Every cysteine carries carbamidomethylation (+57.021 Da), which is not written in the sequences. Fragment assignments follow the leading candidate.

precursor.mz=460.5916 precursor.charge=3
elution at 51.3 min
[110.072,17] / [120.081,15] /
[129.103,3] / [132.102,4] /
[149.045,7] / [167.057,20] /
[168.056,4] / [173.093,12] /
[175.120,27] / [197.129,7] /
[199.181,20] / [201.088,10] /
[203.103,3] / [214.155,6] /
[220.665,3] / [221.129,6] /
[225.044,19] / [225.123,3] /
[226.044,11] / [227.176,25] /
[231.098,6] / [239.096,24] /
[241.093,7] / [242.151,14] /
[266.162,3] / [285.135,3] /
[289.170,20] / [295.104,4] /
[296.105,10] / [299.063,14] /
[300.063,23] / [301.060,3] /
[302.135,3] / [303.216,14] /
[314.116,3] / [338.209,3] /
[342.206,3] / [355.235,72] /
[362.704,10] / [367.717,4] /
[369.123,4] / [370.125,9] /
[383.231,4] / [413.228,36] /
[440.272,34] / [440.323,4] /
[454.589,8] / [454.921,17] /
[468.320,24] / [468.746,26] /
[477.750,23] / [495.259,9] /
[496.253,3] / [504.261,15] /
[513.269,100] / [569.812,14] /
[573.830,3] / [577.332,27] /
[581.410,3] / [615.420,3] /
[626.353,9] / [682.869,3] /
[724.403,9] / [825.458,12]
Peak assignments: H immonium (110.072) | F immonium (120.081) | internal AE-CO (173.093) | y1 (175.120) | internal LL-CO (199.181) | internal AE (201.088) | internal ET-CO (203.103) | a2 (214.155) | b2-NH3 (225.123) | internal LL (227.176) | internal ET (231.098) | b2 (242.151) | internal HK (266.162) | internal FH (285.135) | y4++ (289.170) | internal AET (302.135) | y2 (303.216) | b3-NH3 (338.209) | b3 (355.235) | y5++ (362.704) | y6++ (413.228) | y3 (440.272) | p-H2O+++ (454.589) | y7-H2O++ (468.746) | y7++ (477.750) | y8-H2O++ (504.261) | y8++ (513.269) | y9++ (569.812) | y4 (577.332) | y10++ (626.353) | y5 (724.403) | y6 (825.458)
Top hit: QLLAETFHHKR
Est. probability: 99%
Close rivals: none close
Modified residues: none
Molecular formula: C62H98N20O16
Error: +4.3 ppm
Explained intensity: 69%
Cleavages seen: 10 of 10
Protein match: tRNA (34-2'-O)-methyltransferase regulator WDR6 (WDR6, Q9NNW5)
Residues: 901-911
Organism: Homo sapiens
Observed mass: 1378.753 Da
Order taken from the database: none

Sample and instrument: This one is from Homo sapiens. Fragmented using HCD.